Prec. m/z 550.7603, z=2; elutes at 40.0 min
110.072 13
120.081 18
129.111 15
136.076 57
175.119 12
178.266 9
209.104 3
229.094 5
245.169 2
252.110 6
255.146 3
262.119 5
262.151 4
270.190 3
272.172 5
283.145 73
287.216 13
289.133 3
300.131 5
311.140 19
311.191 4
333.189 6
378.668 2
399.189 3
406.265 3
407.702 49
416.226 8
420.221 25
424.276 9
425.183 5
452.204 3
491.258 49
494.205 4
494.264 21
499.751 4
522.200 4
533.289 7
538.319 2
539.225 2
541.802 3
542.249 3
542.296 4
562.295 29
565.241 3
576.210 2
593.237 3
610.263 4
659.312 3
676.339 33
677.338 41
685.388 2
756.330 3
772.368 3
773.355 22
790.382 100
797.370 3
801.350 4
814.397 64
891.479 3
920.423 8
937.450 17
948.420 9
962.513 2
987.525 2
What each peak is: immonium F 120.08, immonium Y 136.08, y1 175.12, int(NN) 229.09, int(FN) 262.12, y2 262.15, a2 283.15, int(NNA) 300.13, b2 311.14, y3 333.19, y4 420.22, b3 425.18, y5 491.26, b4-NH3 522.20, b4 539.23, precursor-NH3²⁺ 542.25, y6 562.30, b5-NH3 593.24, b5 610.26, y7-NH3 659.31, y7 676.34, y8-H2O 772.37, y8-NH3 773.36, y8 790.38, y9-NH3 920.42, y9 937.45
Candidates, best first:
* YFNNAASASR [99%]
PTMs: none; Elemental formula: C47H69N15O16; Calculated monoisotopic mass: 1099.5047 Da; Intensity explained: 60%; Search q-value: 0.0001; Source protein: Protein HflC (hflC, Q2K6H1); Position in protein: 286-295; Precursor neutral mass: 1099.506 Da

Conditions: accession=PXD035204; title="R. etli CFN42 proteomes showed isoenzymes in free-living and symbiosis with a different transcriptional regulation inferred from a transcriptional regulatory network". organism=Rhizobium etli CFN 42. The sample: strain: CFN42; material: free-living cells; setting: free-living culture; time: 6 h growth; medium: minimal medium with ammonium chloride and succinate. Proteolysis: trypsin. Spectra from LTQ, fragmentation method HCD.